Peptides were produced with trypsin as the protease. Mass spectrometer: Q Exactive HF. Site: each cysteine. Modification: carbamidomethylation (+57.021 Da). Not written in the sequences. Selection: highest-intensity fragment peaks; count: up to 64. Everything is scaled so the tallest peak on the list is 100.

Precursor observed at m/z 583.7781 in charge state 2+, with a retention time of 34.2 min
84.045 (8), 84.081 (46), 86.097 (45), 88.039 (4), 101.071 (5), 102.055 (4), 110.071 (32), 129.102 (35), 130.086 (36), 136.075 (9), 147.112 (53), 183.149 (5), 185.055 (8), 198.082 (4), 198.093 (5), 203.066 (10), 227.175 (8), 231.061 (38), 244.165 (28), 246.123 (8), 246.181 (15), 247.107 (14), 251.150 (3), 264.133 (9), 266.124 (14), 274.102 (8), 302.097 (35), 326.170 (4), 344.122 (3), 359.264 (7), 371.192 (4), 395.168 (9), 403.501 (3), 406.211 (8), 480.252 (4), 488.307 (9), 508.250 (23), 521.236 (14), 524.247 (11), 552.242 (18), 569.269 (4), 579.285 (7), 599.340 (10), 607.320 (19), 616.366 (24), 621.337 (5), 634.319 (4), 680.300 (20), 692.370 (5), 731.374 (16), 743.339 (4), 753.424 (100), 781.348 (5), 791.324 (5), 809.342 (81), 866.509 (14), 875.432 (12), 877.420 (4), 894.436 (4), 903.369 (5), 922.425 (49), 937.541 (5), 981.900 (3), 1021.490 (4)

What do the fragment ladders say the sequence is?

Precursor neutral mass is 1165.542 Da (m/z 583.7781, charge state 2+).

Beginning at water plus a proton (19.018), read the y ions from the C-terminus:
y1 147.112: +128.094 = K
y2 246.181: +99.069 = V
y3 406.211: +160.030 = C(+57.02)
y4 521.236: +115.025 = D
y5 634.319: +113.083 = L/I
y6 731.374: +97.055 = P
y8 875.432: +144.058 = maybe G + S; order not shown
From the last y ion up to MH+: 291.12 = maybe Q + Y; order not shown

These singly charged ions give only part of the sequence: [291.12][144.058]PLDCVK. L is written for L/I.

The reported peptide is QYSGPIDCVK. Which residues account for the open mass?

291.12: QY, 291.122 by calculation
144.058: SG, 144.053 by calculation
Whole peptide: calculated 1165.544 Da, measured 1165.542.

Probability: 0.99
Peak labels:
* 147.112 = y(1)
* 84.081 = K-NH3 immonium
* 86.097 = L/I immonium
* 130.086 = y(1)-NH3
* 129.102 = y(1)-H2O
* 731.374 = y(6)
* 246.181 = y(2)
* 521.236 = y(4)
* 875.432 = y(8)
* 264.133 = a(2)
* 136.075 = Y immonium
* 406.211 = y(3)
* 84.045 = Q-NH3 immonium
* 101.071 = a(1)
* 903.369 = b(8)-H2O
* 743.339 = b(7)-H2O
* 326.170 = int PID
* 634.319 = y(5)
* 88.039 = D immonium
Another precursor seems to contribute: DDALHQELVK (2+, m/z 584.30): b(2) 231.061, b(3) 302.097, y(3) 359.264, y(4) 488.307, b(5) 552.242, y(5) 616.366, b(6) 680.300, y(6) 753.424, b(7) 809.342, y(7) 866.509, b(8) 922.425, y(8) 937.541, b(9) 1021.490